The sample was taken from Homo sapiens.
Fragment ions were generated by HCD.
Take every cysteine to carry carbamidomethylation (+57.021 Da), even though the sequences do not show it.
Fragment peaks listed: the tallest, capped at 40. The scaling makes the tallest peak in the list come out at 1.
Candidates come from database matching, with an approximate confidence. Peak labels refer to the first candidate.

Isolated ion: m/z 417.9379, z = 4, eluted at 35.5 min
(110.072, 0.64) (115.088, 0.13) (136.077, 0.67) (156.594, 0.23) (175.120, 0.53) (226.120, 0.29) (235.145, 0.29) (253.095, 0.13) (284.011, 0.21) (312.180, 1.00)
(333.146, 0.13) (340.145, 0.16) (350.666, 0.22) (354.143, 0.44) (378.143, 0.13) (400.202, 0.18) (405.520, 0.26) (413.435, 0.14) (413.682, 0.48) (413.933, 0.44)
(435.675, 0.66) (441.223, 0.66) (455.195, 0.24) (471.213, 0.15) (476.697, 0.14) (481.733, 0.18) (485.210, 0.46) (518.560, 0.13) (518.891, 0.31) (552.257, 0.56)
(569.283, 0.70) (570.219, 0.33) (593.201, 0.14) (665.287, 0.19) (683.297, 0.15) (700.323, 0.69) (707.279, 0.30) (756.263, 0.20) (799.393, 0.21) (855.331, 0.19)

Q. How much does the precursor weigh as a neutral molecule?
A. 1667.722 Da; that is (m/z − 1.00728) times 4.

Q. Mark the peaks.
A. H immonium = 110.072; Y immonium = 136.077; y(2)++ = 156.594; y(1) = 175.120; b(2) = 226.120; int(DH) = 253.095; y(2) = 312.180; y(10)++++ = 333.146; y(5)++ = 350.666; b(6)++ = 354.143; y(6)++ = 400.202; y(9)+++ = 405.520; precursor-H2O++++ = 413.435; precursor-NH3++++ = 413.682; precursor-NH3++++ isotope = 413.933; b(7)++ = 435.675; y(3) = 441.223; b(4) = 455.195; b(8)-NH3++ = 476.697; y(7)++ = 481.733; b(8)++ = 485.210; y(4)-NH3 = 552.257; y(4) = 569.283; b(5) = 570.219; y(10)++ = 665.287; y(5)-NH3 = 683.297; y(5) = 700.323; b(6) = 707.279; y(6) = 799.393

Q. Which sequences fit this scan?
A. PQNDDHYVMQEHR (0.99)